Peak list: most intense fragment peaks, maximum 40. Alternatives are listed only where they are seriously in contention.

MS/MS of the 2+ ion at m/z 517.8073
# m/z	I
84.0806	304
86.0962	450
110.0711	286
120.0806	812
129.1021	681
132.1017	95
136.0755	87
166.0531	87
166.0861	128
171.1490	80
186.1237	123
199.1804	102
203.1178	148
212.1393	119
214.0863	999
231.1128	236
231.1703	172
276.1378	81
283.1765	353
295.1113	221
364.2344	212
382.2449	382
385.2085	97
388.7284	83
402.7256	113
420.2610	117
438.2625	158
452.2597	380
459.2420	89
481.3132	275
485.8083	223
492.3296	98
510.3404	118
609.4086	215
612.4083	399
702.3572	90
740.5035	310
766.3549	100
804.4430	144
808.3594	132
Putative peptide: FM(ox)KPGKVVL
Estimated probability: 99%
Modified residues: oxidation on M2; Molecular formula: C49H83N11O11S; Mass error: +0.6 ppm; Share of listed intensity explained: 52%; Bond coverage: 4 of 8; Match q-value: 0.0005; Source protein: Large ribosomal subunit protein eL27 (RPL27, P61353); Protein positions: 4-12; Neutral mass: 1033.600 Da
Identified fragments:
84.0806 → immonium K-NH3
86.0962 → immonium L/I
120.0806 → immonium F
132.1017 → y1
231.1128 → b2-CH4SO
231.1703 → y2
283.1765 → KPG internal
295.1113 → b2
382.2449 → PGKV internal
402.7256 → b7^2
452.2597 → b8^2
481.3132 → PGKVV internal
485.8083 → precursor-CH4SO^2
612.4083 → y6
740.5035 → y7
804.4430 → b7

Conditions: This one is from Homo sapiens. Conditions of this sample: run type: fraction series; strain: SK-N-MC expressing HLA-A*02:01; material: cells; health: Ewing sarcoma; treatment: interferon gamma; dose: 100 IU/mL; time: 24 h; extract: HLA class I peptides (bb7.2 immunoprecipitation); fraction: 10. Which protease was used? None; the peptides were measured undigested. For these measurements the instrument was Orbitrap Fusion and fragmentation was done by HCD.